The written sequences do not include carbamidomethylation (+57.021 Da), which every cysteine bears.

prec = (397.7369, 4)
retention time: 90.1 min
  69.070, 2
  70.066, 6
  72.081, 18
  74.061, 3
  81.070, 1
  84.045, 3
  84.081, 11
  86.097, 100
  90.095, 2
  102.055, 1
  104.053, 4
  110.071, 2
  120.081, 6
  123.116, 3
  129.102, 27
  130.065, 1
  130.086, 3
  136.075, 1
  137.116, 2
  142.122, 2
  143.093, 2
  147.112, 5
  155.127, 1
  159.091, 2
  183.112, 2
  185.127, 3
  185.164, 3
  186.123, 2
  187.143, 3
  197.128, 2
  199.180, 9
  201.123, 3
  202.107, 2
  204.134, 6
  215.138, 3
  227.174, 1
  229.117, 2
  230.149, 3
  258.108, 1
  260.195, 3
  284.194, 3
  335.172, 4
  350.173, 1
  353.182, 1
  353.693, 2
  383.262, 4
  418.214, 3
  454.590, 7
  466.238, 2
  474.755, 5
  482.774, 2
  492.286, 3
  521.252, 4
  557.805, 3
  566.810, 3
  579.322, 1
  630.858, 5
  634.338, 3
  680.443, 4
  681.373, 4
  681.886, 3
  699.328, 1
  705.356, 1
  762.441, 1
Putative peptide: LLTKEQLKIWMGK
Estimated probability: 99%
PTMs: none
Molecular formula: C74H126N18O18S
Precursor error: -2.1 ppm
Explained intensity: 68%
From protein: Serpin H1 (SERPINH1, P50454)
Neutral mass: 1586.918 Da
Residues whose order the peaks leave open: E5-K8
Fragment annotation: 86.10 is imm. L/I, 129.10 is y1-H2O+, 84.08 is imm. K-NH3, 199.18 is a2+, 454.59 is y11+++, 204.13 is y2+, 147.11 is y1+, 630.86 is y10++, 521.25 is y4+, 104.05 is imm. M, 335.17 is y3+, 130.09 is y1-NH3+, 74.06 is y1++, 187.14 is int LT-CO, 566.81 is y9++, 84.05 is imm. E-H2O, 634.34 is y5+, 492.29 is y12+++, 215.14 is int LT, 557.81 is y9-H2O++, 230.15 is int TK, 197.13 is int LT-H2O, 159.09 is imm. W, 186.12 is y2-H2O+, 227.17 is b2+, 102.06 is imm. E, 258.11 is int EQ

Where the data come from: Species of origin: Homo sapiens. Recorded for this sample: strain: U2OS; material: cells; method: SILAC labelling, Q Exactive. Protease used: trypsin. Spectra were acquired by HCD fragmentation.